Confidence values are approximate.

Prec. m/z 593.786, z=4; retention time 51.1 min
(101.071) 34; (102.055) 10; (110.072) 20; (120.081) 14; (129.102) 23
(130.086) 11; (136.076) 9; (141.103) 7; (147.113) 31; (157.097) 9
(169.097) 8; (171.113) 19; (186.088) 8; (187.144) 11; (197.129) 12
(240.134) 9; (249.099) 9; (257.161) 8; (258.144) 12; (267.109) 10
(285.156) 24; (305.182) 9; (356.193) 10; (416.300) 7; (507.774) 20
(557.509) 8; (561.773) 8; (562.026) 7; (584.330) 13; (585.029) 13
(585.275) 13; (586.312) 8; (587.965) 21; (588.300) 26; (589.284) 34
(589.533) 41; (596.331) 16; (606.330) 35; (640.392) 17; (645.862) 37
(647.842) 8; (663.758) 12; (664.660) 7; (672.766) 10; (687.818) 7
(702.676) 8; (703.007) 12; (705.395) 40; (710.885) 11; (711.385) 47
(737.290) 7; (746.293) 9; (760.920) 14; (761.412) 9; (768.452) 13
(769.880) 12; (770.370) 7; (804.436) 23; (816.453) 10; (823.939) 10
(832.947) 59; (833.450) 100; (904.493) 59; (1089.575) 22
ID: EHDYRDEHFDFIQSHIRK
ID confidence: fairly high, 90%
PTMs: none
Calculated monoisotopic mass: 2371.1094 Da
Protein: Cytoplasmic dynein 1 light intermediate chain 1 (Dync1li1, Q8R1Q8)
Position in protein: 256-273
Species: Mus musculus
Order not shown by the fragments: E1-H2, D3-H8, F9-D10, S14-H15, I16-R17
Explained peaks: 147.113 y1 | 416.300 y3 | 640.392 y5 | 768.452 y6 | 645.862 y10 2+ | 702.676 y16 3+ | 267.109 b2 | 672.766 b10 2+ | 746.293 b11 2+ | 129.102 y1-H2O | 130.086 y1-NH3 | 249.099 b2-H2O | 663.758 b10-H2O 2+ | 737.290 b11-H2O 2+ | 102.055 a1 | 589.284 prec-H2O 4+ | 589.533 prec-NH3 4+ | 101.071 imm Q | 110.072 imm H | 120.081 imm F | 136.076 imm Y | 703.007 y16 3+ M+1

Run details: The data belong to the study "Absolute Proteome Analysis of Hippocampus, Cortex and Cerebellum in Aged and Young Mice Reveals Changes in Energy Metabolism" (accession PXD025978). The sample derives from Mus musculus. Cleavage enzyme: trypsin. The fragmentation method was HCD, and the measurements were made on Q Exactive HF.